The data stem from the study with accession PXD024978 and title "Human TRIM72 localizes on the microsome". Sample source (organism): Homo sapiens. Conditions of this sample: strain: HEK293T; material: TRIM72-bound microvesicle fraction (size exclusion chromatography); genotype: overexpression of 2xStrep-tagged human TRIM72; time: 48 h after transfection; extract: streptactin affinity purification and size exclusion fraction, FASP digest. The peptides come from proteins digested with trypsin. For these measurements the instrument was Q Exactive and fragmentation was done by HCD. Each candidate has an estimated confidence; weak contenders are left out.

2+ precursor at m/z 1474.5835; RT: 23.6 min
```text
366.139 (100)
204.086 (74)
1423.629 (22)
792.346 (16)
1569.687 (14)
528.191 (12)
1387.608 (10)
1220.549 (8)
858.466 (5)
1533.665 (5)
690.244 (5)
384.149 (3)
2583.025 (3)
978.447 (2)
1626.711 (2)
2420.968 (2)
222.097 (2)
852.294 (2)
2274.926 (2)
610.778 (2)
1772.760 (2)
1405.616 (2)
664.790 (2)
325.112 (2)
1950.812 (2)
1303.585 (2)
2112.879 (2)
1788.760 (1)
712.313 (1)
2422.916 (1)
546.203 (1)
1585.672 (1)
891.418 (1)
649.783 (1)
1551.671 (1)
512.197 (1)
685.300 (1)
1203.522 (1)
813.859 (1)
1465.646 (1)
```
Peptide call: N[+1727.6130]QSVPLSC[+57.0215]C[+57.0215]R
Confidence: 0.90
Other possibilities: none close
Modifications: an N-glycan of composition HexNAc3Hex6Fuc1 on N1, carbamidomethylation on C8 and carbamidomethylation on C9 | Elemental formula: C113H190N20O66S2 | Theoretical neutral mass: 2947.1567 Da | From protein: Tetraspanin-3 (TSPAN3, O60637) | Location: 167-176 | Organism: Homo sapiens | Precursor neutral mass: 2947.152 Da | Residues whose order the peaks leave open: N1-Q2, P5-R10
Fragment matches: 204.086 (oxonium HexNAc); 366.139 (oxonium HexHexNAc); 512.197 (oxonium HexHexNAcFuc); 528.191 (oxonium Hex2HexNAc); 610.778 (Y0 2+); 712.313 (Y1 2+); 792.346 (y6); 813.859 (Y2 2+); 891.418 (y7); 978.447 (y8); 1220.549 (Y0); 1423.629 (Y1); 1569.687 (Y1+Fuc); 1626.711 (Y2); 1772.760 (Y2+Fuc); 1788.760 (Y3); 1950.812 (Y4); 2112.879 (Y5)